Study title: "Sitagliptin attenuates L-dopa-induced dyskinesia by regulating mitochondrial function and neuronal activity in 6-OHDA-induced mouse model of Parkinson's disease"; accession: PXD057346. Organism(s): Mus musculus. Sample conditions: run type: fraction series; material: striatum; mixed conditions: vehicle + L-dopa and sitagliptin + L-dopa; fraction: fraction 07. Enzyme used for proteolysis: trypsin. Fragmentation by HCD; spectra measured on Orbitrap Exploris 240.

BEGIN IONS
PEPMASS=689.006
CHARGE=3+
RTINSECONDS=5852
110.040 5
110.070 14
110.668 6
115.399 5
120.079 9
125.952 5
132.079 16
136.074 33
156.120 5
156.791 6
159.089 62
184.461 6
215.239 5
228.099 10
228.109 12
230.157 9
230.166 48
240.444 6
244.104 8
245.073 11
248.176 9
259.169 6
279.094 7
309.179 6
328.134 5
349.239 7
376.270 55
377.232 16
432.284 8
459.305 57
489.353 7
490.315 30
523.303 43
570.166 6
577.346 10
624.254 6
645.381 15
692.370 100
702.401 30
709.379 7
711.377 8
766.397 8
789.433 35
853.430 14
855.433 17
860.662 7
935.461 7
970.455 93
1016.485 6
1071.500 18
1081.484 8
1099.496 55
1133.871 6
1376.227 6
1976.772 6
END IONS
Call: (tmt)-FLSDYDELSGWM(ox)K(tmt)
Certainty: 99%
PTMs: a TMT 6/10/11-plex tag on the N-terminus, oxidation on M12 and a TMT 6/10/11-plex tag on K13
Matched intensity: 79%
Backbone bonds with an ion: 12 of 12
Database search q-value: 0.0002
Source protein: Spectrin alpha chain, erythrocytic 1 (Spta1, P08032)
Protein positions: 373-385
Precursor neutral mass: 2063.996 Da
Order not shown by the fragments: none
Peaks accounted for: {"y1": 376.270, "y2": 523.303, "y3": 709.379, "y4": 766.397, "y5": 853.430, "b1": 377.232, "b2": 490.315, "b3": 577.346, "b4": 692.370, "b5": 855.433, "b6": 970.455, "b7": 1099.496, "y2-CH4SO": 459.305, "y3-CH4SO": 645.381, "y4-CH4SO": 702.401, "y5-CH4SO": 789.433, "b7-H2O": 1081.484, "a1": 349.239, "a7": 1071.500, "internal GW": 244.104, "internal DE": 245.073, "internal DY": 279.094, "imm F": 120.079, "imm Y": 136.074, "imm W": 159.089, "intact tag": 230.166}